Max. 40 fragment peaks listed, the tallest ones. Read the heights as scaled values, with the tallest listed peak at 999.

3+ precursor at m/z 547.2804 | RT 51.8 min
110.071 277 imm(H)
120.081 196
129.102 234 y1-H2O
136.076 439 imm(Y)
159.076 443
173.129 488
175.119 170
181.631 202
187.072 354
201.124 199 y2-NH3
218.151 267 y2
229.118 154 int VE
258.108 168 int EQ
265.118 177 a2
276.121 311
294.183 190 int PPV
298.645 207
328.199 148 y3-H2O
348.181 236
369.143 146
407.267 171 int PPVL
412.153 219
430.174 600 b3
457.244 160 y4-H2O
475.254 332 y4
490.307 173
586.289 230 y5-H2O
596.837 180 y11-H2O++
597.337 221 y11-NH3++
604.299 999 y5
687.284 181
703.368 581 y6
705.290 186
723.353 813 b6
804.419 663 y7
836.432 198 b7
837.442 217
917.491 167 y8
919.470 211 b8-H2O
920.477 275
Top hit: YEHPPVLTVEEQAK
How sure: firm
Also possible: nothing close
PTMs: none; Calculated mass: 1638.8253 Da; Precursor mass error: -3.6 ppm; Intensity explained: 66%; Cleavages seen: 7 of 13; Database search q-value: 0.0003; Measured neutral mass: 1638.819 Da; Order not shown by the fragments: Y1-H3, P4-V6, E11-Q12, A13-K14

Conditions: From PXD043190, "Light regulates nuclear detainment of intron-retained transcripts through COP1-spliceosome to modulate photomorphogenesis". Sample species: Arabidopsis thaliana. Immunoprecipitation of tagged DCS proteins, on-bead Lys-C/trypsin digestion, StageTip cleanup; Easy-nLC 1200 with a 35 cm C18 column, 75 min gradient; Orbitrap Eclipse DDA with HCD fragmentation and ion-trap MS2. Sample conditions: genotype: DCS1 overexpression (YFP tag); treatment: immunoprecipitation bait DCS1 (YFP tag). Protease for the digest: trypsin. Spectra were acquired by HCD fragmentation.